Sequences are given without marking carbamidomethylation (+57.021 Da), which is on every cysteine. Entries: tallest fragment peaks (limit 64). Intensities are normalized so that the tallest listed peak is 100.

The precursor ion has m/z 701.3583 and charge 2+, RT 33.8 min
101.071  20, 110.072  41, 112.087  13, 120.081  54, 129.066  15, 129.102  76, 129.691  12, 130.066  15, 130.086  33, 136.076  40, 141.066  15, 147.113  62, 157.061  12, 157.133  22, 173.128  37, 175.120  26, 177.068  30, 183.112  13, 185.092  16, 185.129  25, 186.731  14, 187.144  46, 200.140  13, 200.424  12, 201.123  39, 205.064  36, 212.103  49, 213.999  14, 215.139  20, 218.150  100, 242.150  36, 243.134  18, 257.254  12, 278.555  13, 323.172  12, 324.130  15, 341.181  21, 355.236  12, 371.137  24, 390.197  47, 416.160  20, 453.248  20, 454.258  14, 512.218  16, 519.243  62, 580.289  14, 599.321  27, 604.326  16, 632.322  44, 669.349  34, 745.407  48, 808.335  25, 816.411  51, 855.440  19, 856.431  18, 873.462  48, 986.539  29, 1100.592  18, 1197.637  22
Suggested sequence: M(+15.99)GPNLQLIEGDAK, 0.99
PTMs: oxidation on M1
Intensity explained: 58%
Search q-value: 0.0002
Source protein: Conserved oligomeric Golgi complex subunit 4 (COG4, Q9H9E3)
Fragment matches: [(101.071, "immonium Q"), (129.102, "y1-H2O"), (130.086, "y1-NH3"), (141.066, "b2-CH4SO"), (147.113, "y1"), (177.068, "a2"), (200.140, "y2-H2O"), (201.123, "y2-NH3"), (205.064, "b2"), (212.103, "int PN"), (215.139, "int IE-CO"), (218.150, "y2"), (242.150, "int LQ"), (243.134, "int IE"), (355.236, "int LQL"), (390.197, "y4"), (416.160, "b4"), (453.248, "int PNLQ"), (512.218, "b5-NH3"), (519.243, "y5"), (599.321, "y11^2"), (632.322, "y6"), (745.407, "y7"), (856.431, "y8-NH3"), (873.462, "y8"), (986.539, "y9"), (1100.592, "y10"), (1197.637, "y11")]

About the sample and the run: Organism: Homo sapiens. Experimental condition: strain: 293FT; material: cells; genotype: Flag-TMEM216 expression; treatment: Flag pull-down, bait TMEM216; extract: anti-Flag affinity eluate, SDS-PAGE gel band. Peptides were generated by digestion with trypsin. The measurements used Q Exactive as the mass spectrometer and HCD for fragmentation.